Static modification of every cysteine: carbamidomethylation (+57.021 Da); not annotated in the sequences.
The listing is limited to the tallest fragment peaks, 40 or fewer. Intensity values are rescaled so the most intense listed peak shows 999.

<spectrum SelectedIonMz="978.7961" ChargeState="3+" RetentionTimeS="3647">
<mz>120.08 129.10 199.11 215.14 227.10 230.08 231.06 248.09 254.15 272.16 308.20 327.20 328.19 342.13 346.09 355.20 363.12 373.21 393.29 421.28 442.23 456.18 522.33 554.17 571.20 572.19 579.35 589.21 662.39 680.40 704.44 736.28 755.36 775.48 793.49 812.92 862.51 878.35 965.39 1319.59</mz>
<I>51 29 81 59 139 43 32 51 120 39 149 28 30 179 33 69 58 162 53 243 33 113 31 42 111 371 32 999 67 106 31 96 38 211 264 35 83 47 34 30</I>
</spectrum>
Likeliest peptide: GTLTPPIIPSVASPTDTSNFDSFPEDND
Conf.: 90%
Elemental formula: C128H192N30O49 | Bonds covered: 8 of 27 | Protein: cGMP-dependent protein kinase 1 (PRKG1, Q13976) | Residues: 630-657 | Observed mass: 2933.366 Da | Order not fixed by the main ion series: G1-L3, P5-I7, P9-S22, P24-E25, N27-D28
Peak annotations: 589.21 y5+, 572.19 y5-NH3+, 793.49 b8+, 421.28 PPII internal, 775.48 b8-H2O+, 342.13 PED internal, 373.21 b4+, 308.20 PPI internal, 227.10 PE internal, 254.15 b3-H2O+, 456.18 PEDN internal, 571.20 y5-H2O+, 680.40 b7+, 736.28 y6+, 199.11 TP internal, 355.20 b4-H2O+, 662.39 b7-H2O+, 215.14 TL internal, 363.12 y3+, 120.08 immonium F, 248.09 y2+, 230.08 y2-H2O+, 272.16 b3+, 442.23 PSVAS internal, 346.09 y3-NH3+, 231.06 y2-NH3+

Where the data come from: Material from Homo sapiens was analysed. Fragmentation used: HCD.